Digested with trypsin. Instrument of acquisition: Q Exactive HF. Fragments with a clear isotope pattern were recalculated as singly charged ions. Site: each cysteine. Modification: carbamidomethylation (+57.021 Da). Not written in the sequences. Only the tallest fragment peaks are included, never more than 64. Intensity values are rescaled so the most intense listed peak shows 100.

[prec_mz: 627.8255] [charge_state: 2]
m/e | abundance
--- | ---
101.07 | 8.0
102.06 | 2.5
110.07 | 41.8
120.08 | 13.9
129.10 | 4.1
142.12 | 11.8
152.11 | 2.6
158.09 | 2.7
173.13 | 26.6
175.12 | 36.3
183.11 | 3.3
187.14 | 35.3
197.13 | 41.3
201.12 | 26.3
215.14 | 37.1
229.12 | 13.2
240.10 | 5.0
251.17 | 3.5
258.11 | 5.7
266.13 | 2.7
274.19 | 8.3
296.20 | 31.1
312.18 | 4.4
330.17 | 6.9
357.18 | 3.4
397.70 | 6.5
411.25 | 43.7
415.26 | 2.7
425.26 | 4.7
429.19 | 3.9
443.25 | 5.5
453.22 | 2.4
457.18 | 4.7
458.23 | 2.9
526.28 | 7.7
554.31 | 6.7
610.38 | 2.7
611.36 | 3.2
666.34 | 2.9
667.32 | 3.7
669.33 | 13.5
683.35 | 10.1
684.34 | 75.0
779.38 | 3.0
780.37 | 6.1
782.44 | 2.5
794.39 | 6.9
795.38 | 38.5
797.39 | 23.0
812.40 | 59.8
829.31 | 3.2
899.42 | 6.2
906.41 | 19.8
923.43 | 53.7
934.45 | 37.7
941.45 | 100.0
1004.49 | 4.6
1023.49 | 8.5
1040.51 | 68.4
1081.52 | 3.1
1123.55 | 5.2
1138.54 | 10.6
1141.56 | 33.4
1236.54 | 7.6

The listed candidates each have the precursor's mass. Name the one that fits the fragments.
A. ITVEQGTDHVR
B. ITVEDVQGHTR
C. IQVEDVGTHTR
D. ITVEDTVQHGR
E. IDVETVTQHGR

A
How many b and y ions does each candidate match? 11 for A, 7 for B, 3 for C, 7 for D and 3 for E.

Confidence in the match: 99%
Fragment assignments:
101.07	Q immonium
102.06	E immonium
110.07	H immonium
158.09	y1-NH3
173.13	internal TV-CO
175.12	y1
183.11	internal TV-H2O
187.14	a2
197.13	b2-H2O
201.12	internal TV
215.14	b2
229.12	internal VE
240.10	internal EQ-H2O
258.11	internal EQ
274.19	y2
296.20	b3-H2O
330.17	internal TVE
357.18	internal VEQ
397.70	y7-H2O²⁺
411.25	y3
415.26	a4
443.25	b4
458.23	internal TVEQ
526.28	y4
666.34	y6-H2O
667.32	y6-NH3
684.34	y6
794.39	y7-H2O
795.38	y7-NH3
812.40	y7
923.43	y8-H2O
941.45	y8
1023.49	y9-NH3
1040.51	y9
1123.55	y10-H2O
1141.56	y10